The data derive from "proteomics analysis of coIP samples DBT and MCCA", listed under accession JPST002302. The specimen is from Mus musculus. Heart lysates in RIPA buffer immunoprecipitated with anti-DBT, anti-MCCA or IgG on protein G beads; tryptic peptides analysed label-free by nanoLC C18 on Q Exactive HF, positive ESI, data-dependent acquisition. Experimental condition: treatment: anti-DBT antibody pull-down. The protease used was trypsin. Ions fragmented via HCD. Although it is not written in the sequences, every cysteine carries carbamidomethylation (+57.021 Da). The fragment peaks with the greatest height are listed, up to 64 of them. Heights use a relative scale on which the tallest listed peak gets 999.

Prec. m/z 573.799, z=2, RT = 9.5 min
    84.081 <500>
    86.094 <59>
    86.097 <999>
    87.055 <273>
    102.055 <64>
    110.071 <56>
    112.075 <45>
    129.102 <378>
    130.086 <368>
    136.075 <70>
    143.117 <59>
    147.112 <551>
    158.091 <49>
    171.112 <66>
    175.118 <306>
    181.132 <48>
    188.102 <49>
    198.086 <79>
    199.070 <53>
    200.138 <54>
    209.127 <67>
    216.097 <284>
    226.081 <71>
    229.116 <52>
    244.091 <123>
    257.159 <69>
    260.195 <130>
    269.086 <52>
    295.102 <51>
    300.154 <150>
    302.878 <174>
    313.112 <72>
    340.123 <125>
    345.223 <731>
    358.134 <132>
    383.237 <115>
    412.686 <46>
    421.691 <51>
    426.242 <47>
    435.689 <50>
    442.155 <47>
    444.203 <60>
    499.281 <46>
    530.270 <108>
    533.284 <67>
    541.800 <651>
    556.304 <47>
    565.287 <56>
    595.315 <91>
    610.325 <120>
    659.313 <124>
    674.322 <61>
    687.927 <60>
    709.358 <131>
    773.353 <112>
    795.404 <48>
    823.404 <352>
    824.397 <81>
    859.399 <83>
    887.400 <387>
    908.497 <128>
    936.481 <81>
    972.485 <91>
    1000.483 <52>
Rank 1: [+42.0106]-RLAM[+15.9949]ENNIK
Confidence: likely
Interpreted peaks:
84.08 → K-NH3 immonium
86.10 → L/I immonium
87.06 → N immonium
102.06 → E immonium
129.10 → y1-H2O
130.09 → y1-NH3
147.11 → y1
260.20 → y2
340.12 → internal ENN-H2O
358.13 → internal ENN
383.24 → b3
435.69 → b7-NH3++
444.20 → b7++
530.27 → b4
541.80 → p-CH4SO++
565.29 → p-NH3++
595.32 → b5-CH4SO
659.31 → b5
709.36 → b6-CH4SO
773.35 → b6
823.40 → b7-CH4SO
859.40 → a7
887.40 → b7
936.48 → b8-CH4SO
972.49 → a8
1000.48 → b8